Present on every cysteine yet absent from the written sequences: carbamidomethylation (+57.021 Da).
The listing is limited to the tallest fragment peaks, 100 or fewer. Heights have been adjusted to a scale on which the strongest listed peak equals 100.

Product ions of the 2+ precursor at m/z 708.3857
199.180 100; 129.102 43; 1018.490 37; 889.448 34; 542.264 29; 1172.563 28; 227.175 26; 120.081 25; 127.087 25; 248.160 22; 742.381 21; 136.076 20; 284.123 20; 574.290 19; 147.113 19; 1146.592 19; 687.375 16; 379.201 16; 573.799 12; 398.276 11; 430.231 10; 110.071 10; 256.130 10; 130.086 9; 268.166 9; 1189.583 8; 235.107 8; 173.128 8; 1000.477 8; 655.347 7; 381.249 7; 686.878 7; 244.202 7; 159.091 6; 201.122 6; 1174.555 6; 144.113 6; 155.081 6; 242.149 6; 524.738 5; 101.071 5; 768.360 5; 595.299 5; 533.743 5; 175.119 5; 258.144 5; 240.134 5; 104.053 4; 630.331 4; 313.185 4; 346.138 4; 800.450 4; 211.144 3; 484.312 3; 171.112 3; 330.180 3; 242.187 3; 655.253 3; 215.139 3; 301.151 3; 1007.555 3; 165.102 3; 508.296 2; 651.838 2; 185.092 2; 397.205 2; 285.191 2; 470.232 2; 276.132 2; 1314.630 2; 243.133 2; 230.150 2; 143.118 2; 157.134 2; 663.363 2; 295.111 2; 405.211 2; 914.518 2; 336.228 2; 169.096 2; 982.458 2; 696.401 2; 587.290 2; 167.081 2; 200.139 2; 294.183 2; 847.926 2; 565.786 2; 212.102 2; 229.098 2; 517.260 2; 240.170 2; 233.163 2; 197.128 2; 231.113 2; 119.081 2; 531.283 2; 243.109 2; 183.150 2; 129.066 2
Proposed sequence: [Carbamyl]-LIKEFSIYMTK [good]; or LIK[Carbamyl]EFSIYMTK [speculative]
The fragments leave the site open.
PTMs: carbamylation on the N-terminus | Elemental formula: C66H106N14O18S | Calculated mass: 1414.7530 Da | Precursor error: +2.7 ppm | Protein's organism: Homo sapiens | Precursor neutral mass: 1414.757 Da
Assigned peaks, taking the likeliest candidate: 129.102 = a1; 1018.490 = y8; 889.448 = y7; 542.264 = y4; 120.081 = F immonium; 248.160 = y2; 742.381 = y6; 136.076 = Y immonium; 147.113 = y1; 1146.592 = y9; 379.201 = y3; 573.799 = y9 2+; 398.276 = b3; 130.086 = y1-NH3; 235.107 = internal FS; 173.128 = internal SI-CO; 1000.477 = y8-H2O; 655.347 = y5; 381.249 = b3-NH3; 201.122 = internal SI; 258.144 = internal KE; 240.134 = internal KE-H2O; 104.053 = M immonium; 242.187 = a2; 230.150 = y2-H2O; 295.111 = internal YM; 405.211 = internal KEF

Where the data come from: The analysed material came from Homo sapiens. Sample conditions: strain: LoVo. The sample was digested using trypsin. The spectra were recorded with HCD fragmentation.